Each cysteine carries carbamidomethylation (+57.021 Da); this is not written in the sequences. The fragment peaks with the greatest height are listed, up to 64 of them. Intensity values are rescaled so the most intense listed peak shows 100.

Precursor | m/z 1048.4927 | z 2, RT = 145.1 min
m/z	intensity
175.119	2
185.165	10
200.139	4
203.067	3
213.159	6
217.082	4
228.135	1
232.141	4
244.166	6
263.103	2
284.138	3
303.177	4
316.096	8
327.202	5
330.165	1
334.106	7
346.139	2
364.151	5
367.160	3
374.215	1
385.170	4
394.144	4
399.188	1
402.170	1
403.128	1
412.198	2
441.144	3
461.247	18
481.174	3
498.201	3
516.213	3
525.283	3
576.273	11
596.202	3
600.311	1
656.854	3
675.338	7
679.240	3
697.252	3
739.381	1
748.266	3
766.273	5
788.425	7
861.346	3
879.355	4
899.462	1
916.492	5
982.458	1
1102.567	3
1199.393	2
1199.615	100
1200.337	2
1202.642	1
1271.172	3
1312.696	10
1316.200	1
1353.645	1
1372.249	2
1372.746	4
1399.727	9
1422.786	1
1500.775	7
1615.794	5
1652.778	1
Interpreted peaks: 175.12 y1, 185.17 LV-28 internal, 203.07 b2, 213.16 LV internal, 217.08 DT internal, 232.14 y2, 263.10 FD internal, 284.14 PW internal, 303.18 y3, 316.10 b3-18, 334.11 b3, 346.14 FDT-18 internal, 364.15 FDT internal, 374.22 y4, 394.14 MFD internal, 412.20 PWQ internal, 461.25 y5, 481.17 b4, 525.28 LPWQ internal, 576.27 y6, 596.20 b5, 600.31 y11^2+, 656.85 y12^2+, 675.34 y7, 679.24 b6-18, 697.25 b6, 739.38 PWQLVD internal, 766.27 b7-18, 788.43 y8, 879.36 b8-18, 899.46 y9-17, 916.49 y9, 982.46 y18-17^2+, 1102.57 y10, 1199.62 y11, 1312.70 y12, 1399.73 y13, 1500.78 y14, 1615.79 y15
Sequence: DSMFDTSLPWQLVDSAAGR
Conf.: 0.99
Close rivals: none in contention
Mods: none
Formula: C91H138N24O31S
Calculated monoisotopic mass: 2094.9681 Da
Explained intensity: 82%
Cleavages seen: 17 of 18
Precursor neutral mass: 2094.971 Da
Order not fixed by the main ion series: D1-S2

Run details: This sample is of Nematostella vectensis origin. Protease used: trypsin. Acquisition details: instrument Q Exactive, fragmentation HCD.